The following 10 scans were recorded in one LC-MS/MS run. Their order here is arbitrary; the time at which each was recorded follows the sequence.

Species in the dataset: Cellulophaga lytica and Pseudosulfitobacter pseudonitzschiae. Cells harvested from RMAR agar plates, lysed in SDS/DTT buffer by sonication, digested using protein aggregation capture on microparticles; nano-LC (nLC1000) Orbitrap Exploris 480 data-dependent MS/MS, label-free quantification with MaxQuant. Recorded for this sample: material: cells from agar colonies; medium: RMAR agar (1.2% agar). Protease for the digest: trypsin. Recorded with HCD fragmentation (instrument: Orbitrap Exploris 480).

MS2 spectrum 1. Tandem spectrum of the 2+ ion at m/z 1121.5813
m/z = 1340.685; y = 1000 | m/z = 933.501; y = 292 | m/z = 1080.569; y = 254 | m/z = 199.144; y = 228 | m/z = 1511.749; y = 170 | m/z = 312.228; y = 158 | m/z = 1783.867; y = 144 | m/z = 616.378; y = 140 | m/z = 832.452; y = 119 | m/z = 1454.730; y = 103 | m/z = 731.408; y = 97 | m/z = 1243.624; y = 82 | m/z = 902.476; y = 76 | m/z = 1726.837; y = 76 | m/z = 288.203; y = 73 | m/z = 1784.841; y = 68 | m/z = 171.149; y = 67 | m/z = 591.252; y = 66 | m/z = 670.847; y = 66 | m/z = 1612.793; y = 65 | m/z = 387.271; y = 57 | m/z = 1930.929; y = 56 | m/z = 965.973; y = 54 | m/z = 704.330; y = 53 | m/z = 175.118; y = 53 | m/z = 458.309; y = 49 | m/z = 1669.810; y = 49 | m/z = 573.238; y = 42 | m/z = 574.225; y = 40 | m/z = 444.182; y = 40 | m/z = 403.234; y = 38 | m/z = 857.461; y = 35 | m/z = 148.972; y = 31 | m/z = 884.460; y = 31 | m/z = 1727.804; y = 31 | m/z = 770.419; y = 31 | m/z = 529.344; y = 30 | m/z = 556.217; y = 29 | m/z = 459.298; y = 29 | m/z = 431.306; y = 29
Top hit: VVIFGGGTGNPYFTTDSAAVLR (secure)
Interpreted peaks:
- a2, 171.149
- y1, 175.118
- b2, 199.144
- y2, 288.203
- b3, 312.228
- y3, 387.271
- y4, 458.309
- b4, 459.298
- y5, 529.344
- y6, 616.378
- y12 2+, 670.847
- b8, 731.408
- b9-H2O, 770.419
- y8, 832.452
- b10-H2O, 884.460
- b10, 902.476
- y9, 933.501
- y19 2+, 965.973
- y10, 1080.569
- y11, 1243.624
- y12, 1340.685
- y13, 1454.730
- b15, 1511.749
- y15, 1612.793
- y16, 1669.810
- y17, 1726.837
- y18, 1783.867
- b18, 1784.841
- y19, 1930.929
RT (min): 39.9

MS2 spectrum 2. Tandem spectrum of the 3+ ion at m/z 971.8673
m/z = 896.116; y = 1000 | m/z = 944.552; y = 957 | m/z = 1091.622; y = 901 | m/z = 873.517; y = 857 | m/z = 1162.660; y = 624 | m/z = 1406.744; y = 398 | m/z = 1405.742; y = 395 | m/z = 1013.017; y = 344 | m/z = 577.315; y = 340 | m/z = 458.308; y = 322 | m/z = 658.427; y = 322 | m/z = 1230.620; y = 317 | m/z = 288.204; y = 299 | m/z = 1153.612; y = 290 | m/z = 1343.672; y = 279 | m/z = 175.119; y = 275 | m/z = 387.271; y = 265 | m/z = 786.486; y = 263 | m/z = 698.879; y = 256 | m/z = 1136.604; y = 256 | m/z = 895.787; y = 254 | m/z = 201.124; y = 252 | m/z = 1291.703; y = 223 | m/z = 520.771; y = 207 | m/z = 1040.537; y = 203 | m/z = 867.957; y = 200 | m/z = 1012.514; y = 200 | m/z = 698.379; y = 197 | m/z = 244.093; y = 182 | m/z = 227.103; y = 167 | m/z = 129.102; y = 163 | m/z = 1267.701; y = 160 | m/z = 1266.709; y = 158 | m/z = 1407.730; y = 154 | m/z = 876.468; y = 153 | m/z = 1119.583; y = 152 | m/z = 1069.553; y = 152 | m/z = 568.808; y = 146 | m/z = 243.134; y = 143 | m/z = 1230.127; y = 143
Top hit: QAGLKQEDLGLIELNEAFASQSLAVIR (secure)
Interpreted peaks:
- y1, 175.119
- internal-SL, 201.124
- internal-IE, 243.134
- internal-NE, 244.093
- y2, 288.204
- y3, 387.271
- y4, 458.308
- b10 2+, 520.771
- b11-NH3 2+, 568.808
- b11 2+, 577.315
- y6, 658.427
- b13 2+, 698.379
- b13 2+ iso1, 698.879
- y7, 786.486
- b16-NH3 2+, 867.957
- y8, 873.517
- b16 2+, 876.468
- y9, 944.552
- b19-NH3 2+, 1012.514
- b19-NH3 2+ iso1, 1013.017
- b10, 1040.537
- y10, 1091.622
- b21-H2O 2+, 1119.583
- b11-NH3, 1136.604
- b11, 1153.612
- y11, 1162.660
- b12, 1266.709
- b12 iso1, 1267.701
- y12, 1291.703
- y13, 1405.742
- y13 iso1, 1406.744
RT (min): 47.9

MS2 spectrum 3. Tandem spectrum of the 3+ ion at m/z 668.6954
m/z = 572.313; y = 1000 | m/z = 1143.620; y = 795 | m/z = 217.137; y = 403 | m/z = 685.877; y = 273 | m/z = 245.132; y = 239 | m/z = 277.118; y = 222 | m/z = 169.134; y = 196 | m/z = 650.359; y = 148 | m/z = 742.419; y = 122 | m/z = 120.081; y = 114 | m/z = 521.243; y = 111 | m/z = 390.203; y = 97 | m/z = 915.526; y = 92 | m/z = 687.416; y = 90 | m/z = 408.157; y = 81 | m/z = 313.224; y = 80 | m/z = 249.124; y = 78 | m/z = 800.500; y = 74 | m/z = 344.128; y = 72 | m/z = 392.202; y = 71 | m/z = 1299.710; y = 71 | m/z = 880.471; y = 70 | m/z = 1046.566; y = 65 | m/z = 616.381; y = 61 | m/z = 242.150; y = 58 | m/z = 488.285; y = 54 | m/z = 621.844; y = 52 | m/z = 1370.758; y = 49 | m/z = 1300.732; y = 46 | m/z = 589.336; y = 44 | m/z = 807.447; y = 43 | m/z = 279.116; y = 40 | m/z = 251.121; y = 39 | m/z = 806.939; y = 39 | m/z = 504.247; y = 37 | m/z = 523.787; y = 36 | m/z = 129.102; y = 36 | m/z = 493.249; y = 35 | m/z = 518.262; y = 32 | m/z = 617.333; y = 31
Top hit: IMFEIAGVPMDIAKEALR (secure)
Interpreted peaks:
- immonium F, 120.081
- a2, 217.137
- internal-IAG, 242.150
- b2, 245.132
- internal-FE-CO, 249.124
- internal-MF-CO, 251.121
- internal-FE, 277.118
- internal-MF, 279.116
- internal-IAK, 313.224
- internal-PMD, 344.128
- internal-FEI, 390.203
- b3, 392.202
- internal-MFE, 408.157
- y4, 488.285
- a4, 493.249
- b4, 521.243
- y9 2+, 523.787
- y10 2+, 572.313
- y5, 616.381
- y11 2+, 621.844
- y12 2+, 650.359
- y13 2+, 685.877
- y6, 687.416
- y14 2+, 742.419
- y7, 800.500
- y15 2+, 806.939
- y15 2+ iso1, 807.447
- y16 2+, 880.471
- y8, 915.526
- y9, 1046.566
- y10, 1143.620
- y12, 1299.710
- y13, 1370.758
RT (min): 47.3

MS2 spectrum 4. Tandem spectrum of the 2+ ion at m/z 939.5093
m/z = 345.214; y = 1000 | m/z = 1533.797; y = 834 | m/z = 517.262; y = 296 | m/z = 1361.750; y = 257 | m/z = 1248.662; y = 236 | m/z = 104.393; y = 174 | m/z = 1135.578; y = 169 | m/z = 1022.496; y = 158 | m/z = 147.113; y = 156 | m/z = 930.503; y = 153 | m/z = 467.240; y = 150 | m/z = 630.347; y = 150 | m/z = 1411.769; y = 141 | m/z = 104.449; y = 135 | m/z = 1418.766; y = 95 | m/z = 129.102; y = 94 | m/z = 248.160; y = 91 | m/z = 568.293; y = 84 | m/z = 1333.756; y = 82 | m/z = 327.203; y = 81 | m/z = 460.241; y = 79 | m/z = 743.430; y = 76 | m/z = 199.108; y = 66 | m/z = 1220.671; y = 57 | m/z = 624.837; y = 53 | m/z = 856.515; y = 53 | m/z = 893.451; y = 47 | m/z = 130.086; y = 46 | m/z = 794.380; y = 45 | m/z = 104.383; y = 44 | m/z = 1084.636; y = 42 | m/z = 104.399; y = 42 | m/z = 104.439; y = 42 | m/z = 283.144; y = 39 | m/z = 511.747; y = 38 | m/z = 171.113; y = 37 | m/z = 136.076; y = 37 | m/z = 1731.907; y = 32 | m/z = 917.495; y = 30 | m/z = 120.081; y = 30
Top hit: YFRPTEVELLIGDPTK (secure)
Interpreted peaks:
- immonium F, 120.081
- y1-H2O, 129.102
- y1-NH3, 130.086
- immonium Y, 136.076
- y1, 147.113
- internal-IG, 171.113
- internal-PT, 199.108
- y2, 248.160
- a2, 283.144
- y3-H2O, 327.203
- y3, 345.214
- y4, 460.241
- b3, 467.240
- b8 2+, 511.747
- y5, 517.262
- b9 2+, 568.293
- b10 2+, 624.837
- y6, 630.347
- y7, 743.430
- b6, 794.380
- y8, 856.515
- b7, 893.451
- prec-H2O 2+, 930.503
- b8, 1022.496
- b9, 1135.578
- a10, 1220.671
- b10, 1248.662
- a11, 1333.756
- b11, 1361.750
- y13, 1411.769
- b12, 1418.766
- b13, 1533.797
- b15, 1731.907
RT (min): 36.2

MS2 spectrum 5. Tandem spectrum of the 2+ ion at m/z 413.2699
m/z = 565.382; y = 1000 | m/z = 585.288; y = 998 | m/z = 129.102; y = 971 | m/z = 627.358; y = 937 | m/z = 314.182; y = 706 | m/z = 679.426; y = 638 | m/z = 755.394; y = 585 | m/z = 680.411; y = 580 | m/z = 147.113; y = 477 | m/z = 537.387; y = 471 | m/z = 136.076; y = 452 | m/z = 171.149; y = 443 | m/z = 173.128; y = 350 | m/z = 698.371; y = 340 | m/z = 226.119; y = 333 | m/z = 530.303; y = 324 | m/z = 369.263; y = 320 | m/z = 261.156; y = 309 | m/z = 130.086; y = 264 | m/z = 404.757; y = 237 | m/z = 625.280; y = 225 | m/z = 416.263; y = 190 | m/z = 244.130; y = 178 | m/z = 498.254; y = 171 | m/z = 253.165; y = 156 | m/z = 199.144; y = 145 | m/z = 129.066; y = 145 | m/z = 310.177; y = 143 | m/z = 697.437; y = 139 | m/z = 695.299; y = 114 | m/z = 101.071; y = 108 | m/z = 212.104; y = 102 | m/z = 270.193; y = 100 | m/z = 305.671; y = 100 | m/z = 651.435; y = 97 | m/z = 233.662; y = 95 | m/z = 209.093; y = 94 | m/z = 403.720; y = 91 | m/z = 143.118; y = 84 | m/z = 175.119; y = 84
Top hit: IRVPVNK (secure)
Interpreted peaks:
- y1-H2O, 129.102
- y1-NH3, 130.086
- y1, 147.113
- b4 2+, 233.662
- y2-NH3, 244.130
- b2-NH3, 253.165
- y2, 261.156
- b2, 270.193
- b3, 369.263
- prec-NH3 2+, 404.757
- a5, 537.387
- b5, 565.382
- a6, 651.435
- b6, 679.426
Looks chimeric with: AGLSSTYK [z=2] - b2 129.066, y2 310.177, y4 498.254, y5 585.288, y6 698.371, y7 755.394
RT (min): 11.3

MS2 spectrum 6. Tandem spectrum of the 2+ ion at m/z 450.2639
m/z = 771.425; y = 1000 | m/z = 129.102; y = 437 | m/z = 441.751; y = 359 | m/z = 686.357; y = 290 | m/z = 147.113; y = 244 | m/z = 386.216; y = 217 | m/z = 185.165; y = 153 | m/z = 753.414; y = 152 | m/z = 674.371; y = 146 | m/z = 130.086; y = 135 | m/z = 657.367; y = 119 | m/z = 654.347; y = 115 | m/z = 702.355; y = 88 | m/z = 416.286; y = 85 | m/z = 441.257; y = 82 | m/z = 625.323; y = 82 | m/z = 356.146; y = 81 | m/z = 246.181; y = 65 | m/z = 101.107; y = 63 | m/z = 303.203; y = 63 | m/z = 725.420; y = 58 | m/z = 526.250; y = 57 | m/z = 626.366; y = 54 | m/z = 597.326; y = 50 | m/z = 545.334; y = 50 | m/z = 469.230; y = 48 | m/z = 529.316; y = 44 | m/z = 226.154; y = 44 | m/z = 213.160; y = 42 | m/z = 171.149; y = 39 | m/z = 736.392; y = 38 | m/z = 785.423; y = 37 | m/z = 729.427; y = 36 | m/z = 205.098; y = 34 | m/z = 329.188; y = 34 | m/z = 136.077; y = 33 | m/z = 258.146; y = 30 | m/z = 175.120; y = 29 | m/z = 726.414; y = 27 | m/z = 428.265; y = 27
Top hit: KPEEIGVK (secure)
Interpreted peaks:
- a1, 101.107
- y1-H2O, 129.102
- y1-NH3, 130.086
- y1, 147.113
- b2, 226.154
- y2, 246.181
- y3, 303.203
- internal-PEE, 356.146
- y7 2+, 386.216
- y4, 416.286
- prec-H2O 2+, 441.257
- prec-NH3 2+, 441.751
- internal-PEEI, 469.230
- internal-PEEIG, 526.250
- y5, 545.334
- b5, 597.326
- internal-PEEIGV, 625.323
- b6, 654.347
- y6, 674.371
- a7, 725.420
- b7-NH3, 736.392
- b7, 753.414
- y7, 771.425
RT (min): 8.9

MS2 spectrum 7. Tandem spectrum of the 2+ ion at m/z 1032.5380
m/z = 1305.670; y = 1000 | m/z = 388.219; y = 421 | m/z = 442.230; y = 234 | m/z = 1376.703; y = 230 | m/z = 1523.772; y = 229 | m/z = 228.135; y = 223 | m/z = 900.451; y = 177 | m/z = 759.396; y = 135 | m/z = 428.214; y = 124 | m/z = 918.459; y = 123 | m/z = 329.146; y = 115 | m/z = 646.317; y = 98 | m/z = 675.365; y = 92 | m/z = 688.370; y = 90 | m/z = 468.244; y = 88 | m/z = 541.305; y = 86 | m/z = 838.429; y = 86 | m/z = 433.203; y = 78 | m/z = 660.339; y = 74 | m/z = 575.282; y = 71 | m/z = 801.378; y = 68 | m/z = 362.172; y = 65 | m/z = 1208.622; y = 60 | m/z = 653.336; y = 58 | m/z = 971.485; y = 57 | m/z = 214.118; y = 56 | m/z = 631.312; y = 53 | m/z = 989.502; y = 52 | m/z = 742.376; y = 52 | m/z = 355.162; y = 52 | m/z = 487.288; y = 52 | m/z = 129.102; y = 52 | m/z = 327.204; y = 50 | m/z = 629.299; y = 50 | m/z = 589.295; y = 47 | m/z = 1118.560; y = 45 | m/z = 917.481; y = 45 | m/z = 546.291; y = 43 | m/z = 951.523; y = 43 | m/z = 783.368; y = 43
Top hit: INVDVFAPGAEIYSTVPGSK (secure)
Interpreted peaks:
- y1-H2O, 129.102
- internal-NV, 214.118
- b2, 228.135
- b3, 327.204
- internal-NVD, 329.146
- internal-PGAE, 355.162
- internal-DVF, 362.172
- y4, 388.219
- internal-NVDV, 428.214
- b4, 442.230
- internal-PGAEI, 468.244
- y5, 487.288
- b5, 541.305
- internal-PGAEIY, 631.312
- y13 2+, 653.336
- y7, 675.365
- b6, 688.370
- b7-NH3, 742.376
- b7, 759.396
- y8, 838.429
- y9, 951.523
- y12, 1208.622
- y13, 1305.670
- y14, 1376.703
- y15, 1523.772
RT (min): 39.3

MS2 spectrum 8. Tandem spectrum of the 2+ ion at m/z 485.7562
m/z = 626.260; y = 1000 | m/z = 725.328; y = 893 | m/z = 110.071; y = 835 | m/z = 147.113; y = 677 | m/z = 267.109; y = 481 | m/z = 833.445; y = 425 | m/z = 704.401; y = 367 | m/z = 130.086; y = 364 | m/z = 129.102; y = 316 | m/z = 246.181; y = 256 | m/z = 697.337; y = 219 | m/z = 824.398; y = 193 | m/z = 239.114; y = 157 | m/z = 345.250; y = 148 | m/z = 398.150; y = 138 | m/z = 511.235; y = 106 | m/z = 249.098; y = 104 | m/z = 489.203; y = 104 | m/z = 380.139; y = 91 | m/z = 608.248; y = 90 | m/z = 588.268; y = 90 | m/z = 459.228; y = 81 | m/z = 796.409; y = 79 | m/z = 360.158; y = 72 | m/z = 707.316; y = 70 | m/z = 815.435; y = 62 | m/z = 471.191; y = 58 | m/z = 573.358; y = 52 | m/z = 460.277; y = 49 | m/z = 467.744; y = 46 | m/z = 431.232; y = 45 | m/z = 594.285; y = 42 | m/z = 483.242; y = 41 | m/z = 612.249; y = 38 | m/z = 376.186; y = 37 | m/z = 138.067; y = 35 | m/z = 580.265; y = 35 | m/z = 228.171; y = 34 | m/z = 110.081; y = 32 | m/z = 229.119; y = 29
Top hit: HEMLDVVK (secure)
Interpreted peaks:
- immonium H, 110.071
- y1-H2O, 129.102
- y1-NH3, 130.086
- y1, 147.113
- y2-H2O, 228.171
- internal-LD, 229.119
- a2, 239.114
- y2, 246.181
- b2-H2O, 249.098
- b2, 267.109
- y3, 345.250
- internal-MLD, 360.158
- b3-H2O, 380.139
- b3, 398.150
- internal-MLDV, 459.228
- y4, 460.277
- a4, 483.242
- internal-EMLD, 489.203
- b4, 511.235
- y5, 573.358
- b5-H2O, 608.248
- b5, 626.260
- a6, 697.337
- y6, 704.401
- b6-H2O, 707.316
- b6, 725.328
- y7-H2O, 815.435
- b7, 824.398
- y7, 833.445
RT (min): 18.5

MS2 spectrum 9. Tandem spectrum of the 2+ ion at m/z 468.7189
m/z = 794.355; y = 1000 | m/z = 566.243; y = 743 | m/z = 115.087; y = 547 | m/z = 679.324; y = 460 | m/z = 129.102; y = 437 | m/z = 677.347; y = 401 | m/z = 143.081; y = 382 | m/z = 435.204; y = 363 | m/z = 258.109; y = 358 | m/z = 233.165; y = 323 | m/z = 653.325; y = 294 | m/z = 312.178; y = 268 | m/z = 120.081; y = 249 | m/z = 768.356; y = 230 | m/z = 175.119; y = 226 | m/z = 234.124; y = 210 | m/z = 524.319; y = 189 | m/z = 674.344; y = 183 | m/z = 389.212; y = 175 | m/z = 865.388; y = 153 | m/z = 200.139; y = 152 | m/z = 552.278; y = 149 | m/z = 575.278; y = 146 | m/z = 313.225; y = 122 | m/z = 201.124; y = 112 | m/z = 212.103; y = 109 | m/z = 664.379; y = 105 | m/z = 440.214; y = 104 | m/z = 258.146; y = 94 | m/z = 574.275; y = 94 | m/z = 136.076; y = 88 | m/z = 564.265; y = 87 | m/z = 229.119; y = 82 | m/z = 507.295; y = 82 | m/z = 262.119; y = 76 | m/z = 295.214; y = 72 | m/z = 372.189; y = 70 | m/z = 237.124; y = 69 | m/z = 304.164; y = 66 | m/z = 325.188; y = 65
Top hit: AADLMMER (secure)
Interpreted peaks:
- a2, 115.087
- b2, 143.081
- y1, 175.119
- internal-DL-CO, 201.124
- internal-DL, 229.119
- b3, 258.109
- y2, 304.164
- y3, 435.204
- y4, 566.243
- y5, 679.324
- y6, 794.355
- y7, 865.388
Looks chimeric with: AKLPNLDTYNQK [z=3] - b2 200.139, b3 313.225, y3 389.212, b5 524.319, y4 552.278, y5 653.325, y6 768.356
RT (min): 20.7

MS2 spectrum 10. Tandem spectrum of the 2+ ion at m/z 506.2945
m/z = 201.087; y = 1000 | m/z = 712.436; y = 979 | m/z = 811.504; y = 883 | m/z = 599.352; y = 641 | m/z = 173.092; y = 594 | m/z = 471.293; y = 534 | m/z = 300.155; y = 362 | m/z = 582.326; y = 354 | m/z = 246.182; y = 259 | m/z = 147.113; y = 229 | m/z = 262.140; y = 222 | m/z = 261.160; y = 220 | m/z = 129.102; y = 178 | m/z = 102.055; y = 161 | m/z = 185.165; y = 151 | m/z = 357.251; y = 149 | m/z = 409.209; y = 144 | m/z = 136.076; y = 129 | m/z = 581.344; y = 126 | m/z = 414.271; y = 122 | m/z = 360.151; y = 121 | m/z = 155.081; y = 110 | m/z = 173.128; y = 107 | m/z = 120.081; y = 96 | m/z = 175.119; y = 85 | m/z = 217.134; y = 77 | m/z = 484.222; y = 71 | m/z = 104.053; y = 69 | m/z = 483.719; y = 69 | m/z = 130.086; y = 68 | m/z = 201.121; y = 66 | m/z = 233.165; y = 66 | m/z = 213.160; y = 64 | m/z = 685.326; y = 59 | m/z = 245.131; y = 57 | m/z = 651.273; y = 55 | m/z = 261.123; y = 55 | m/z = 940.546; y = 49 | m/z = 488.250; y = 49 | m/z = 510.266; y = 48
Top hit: AEVIQGGPLK (secure)
Interpreted peaks:
- immonium E, 102.055
- y1-H2O, 129.102
- y1-NH3, 130.086
- y1, 147.113
- internal-GP, 155.081
- a2, 173.092
- internal-VI-CO, 185.165
- b2, 201.087
- internal-VI, 213.160
- b3, 300.155
- y3, 357.251
- y4, 414.271
- y5, 471.293
- y6-NH3, 582.326
- y6, 599.352
- y7, 712.436
- y8, 811.504
- y9, 940.546
RT (min): 19.2